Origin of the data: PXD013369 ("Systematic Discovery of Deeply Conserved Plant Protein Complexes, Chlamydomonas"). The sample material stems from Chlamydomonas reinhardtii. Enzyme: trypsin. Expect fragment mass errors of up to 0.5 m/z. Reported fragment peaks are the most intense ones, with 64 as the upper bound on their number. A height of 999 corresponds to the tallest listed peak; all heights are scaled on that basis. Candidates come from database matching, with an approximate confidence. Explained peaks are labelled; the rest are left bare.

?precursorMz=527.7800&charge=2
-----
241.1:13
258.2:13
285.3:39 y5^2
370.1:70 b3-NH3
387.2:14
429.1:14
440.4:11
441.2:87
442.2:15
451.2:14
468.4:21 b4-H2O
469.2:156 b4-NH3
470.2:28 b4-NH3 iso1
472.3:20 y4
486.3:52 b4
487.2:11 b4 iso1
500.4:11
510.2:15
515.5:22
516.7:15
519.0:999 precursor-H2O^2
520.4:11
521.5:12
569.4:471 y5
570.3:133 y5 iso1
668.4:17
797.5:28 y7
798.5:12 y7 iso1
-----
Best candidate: QEEVPPTVR
Confidence in the match: confident
PTMs: none; Elemental formula: C45H75N13O16; Precursor mass error: -0.0 ppm; Bond coverage: 3 of 8; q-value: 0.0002; Neutral mass: 1053.545 Da; Order not fixed by the main ion series: Q1-E2, E3-V4, P6-R9